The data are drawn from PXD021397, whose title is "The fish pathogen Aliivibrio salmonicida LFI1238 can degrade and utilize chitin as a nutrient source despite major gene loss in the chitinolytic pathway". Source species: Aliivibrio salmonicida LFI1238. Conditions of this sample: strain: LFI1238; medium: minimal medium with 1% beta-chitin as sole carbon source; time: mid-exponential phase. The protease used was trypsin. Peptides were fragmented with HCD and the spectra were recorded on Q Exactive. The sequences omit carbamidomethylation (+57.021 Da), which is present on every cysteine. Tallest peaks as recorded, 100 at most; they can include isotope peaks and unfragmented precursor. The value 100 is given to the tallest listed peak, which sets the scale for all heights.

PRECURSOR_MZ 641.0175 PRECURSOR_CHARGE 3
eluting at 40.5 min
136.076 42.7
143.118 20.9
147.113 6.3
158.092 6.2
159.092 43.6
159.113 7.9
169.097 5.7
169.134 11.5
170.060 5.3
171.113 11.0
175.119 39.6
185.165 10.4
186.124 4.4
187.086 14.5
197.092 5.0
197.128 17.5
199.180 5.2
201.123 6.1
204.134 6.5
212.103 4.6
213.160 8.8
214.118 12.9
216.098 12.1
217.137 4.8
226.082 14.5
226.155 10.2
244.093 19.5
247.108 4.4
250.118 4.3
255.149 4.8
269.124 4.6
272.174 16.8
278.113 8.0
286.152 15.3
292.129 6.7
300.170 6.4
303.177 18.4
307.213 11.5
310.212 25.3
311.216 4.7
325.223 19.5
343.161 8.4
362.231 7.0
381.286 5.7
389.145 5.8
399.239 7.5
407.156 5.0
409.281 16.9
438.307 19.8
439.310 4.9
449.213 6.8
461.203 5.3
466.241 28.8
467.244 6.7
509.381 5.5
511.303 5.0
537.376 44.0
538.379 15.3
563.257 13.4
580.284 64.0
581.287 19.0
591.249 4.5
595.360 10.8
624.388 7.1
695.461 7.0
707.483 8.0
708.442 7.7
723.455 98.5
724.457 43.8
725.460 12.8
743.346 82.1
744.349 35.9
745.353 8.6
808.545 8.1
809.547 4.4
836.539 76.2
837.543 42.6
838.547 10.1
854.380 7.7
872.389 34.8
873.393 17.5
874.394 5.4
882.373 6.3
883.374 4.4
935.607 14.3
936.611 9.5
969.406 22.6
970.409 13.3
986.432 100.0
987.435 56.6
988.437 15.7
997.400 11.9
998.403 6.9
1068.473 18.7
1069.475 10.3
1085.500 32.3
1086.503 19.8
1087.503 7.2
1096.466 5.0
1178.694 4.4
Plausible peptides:
1. KPVLVWIVNEYNYQR (prob. 99%)
Modifications: none | Molecular formula: C91H137N23O23 | Theoretical neutral mass: 1920.0258 Da | Bond coverage: 13 of 14 | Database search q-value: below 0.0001 | Protein match: Exported protein (VSAL_I2387, B6EJU0) | Position in protein: 117-131 | Taxon: Aliivibrio salmonicida | Observed mass: 1920.031 Da
Assigned peaks: Y immonium = 136.08, y1-NH3 = 158.09, W immonium = 159.09, internal PV-CO = 169.13, y1 = 175.12, internal VL-CO = 185.17, internal VN-CO = 186.12, internal PV = 197.13, internal VL = 213.16, internal VN = 214.12, internal NE-CO = 216.10, internal NE-H2O = 226.08, b2 = 226.16, internal NE = 244.09, internal YN-CO = 250.12, internal WI-CO = 272.17, internal YN = 278.11, y2-NH3 = 286.15, internal YQ = 292.13, internal WI = 300.17, y2 = 303.18, b3-H2O = 307.21, internal PVL = 310.21, internal PVL isotope = 311.22, b3 = 325.22, internal VNE = 343.16, b6²⁺ = 362.23, internal NEY-H2O = 389.15, internal LVW = 399.24, internal NEY = 407.16, internal PVLV = 409.28, b4 = 438.31, b4 isotope = 439.31, y3-NH3 = 449.21, y3 = 466.24, y3 isotope = 467.24, a5 = 509.38, b5 = 537.38, b5 isotope = 538.38, y4-NH3 = 563.26, y4 = 580.28, y4 isotope = 581.29, internal PVLVW = 595.36, a6 = 695.46, internal PVLVWI = 708.44, b6 = 723.46, b6 isotope = 724.46, b6 2nd isotope = 725.46, y5 = 743.35, y5 isotope = 744.35, y5 2nd isotope = 745.35, a7 = 808.55, a7 isotope = 809.55, b7 = 836.54, b7 isotope = 837.54, b7 2nd isotope = 838.55, y6-H2O = 854.38, y6 = 872.39, y6 isotope = 873.39, y6 2nd isotope = 874.39, b8 = 935.61, b8 isotope = 936.61, y7-NH3 = 969.41, y7-NH3 isotope = 970.41, y7 = 986.43, y7 isotope = 987.44, y7 2nd isotope = 988.44, y8-NH3 = 1068.47, y8-NH3 isotope = 1069.48, y8 = 1085.50, y8 isotope = 1086.50, y8 2nd isotope = 1087.50, b10 = 1178.69